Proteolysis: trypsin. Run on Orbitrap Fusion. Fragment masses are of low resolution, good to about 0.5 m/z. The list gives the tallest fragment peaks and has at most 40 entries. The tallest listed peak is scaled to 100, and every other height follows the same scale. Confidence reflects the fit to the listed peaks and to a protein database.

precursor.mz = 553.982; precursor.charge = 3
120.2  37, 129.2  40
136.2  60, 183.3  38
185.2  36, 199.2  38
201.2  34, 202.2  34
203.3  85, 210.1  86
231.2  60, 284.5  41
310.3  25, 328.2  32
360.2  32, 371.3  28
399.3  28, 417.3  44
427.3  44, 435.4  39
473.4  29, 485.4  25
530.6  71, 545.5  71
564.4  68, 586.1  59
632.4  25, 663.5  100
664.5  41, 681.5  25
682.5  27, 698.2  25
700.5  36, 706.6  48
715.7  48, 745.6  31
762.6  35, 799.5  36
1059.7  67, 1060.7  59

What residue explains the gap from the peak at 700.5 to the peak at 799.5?
The peaks are 99.0 apart, matching valine (V) with residue mass 99.1.

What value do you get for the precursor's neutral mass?
1658.924 Da; that is (m/z − 1.00728) times 3.

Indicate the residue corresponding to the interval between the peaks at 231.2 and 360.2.
Difference 129.0, in line with glutamate (E) (residue mass 129.0).

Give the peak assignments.
Imm-Y at 136.2 | a2 at 203.3 | b2 at 231.2 | b3 at 360.2 | y4 at 473.4 | y9++ at 530.6 | y6-H2O at 682.5 | b6 at 698.2 | y6 at 700.5 | y12++ at 715.7 | y7 at 799.5 | y9 at 1059.7

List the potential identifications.
TEELQPYVLNVVKK (secure, 99%)

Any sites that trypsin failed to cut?
Yes, 1; the enzyme did not cut after K13.

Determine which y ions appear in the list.
y4, y6, y7, y9 and y12.

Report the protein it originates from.
Aspartate aminotransferase, chloroplastic (ASP5, P46248), residues 89 to 102 (shared; other genes: 3).

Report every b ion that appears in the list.
b2, b3 and b6.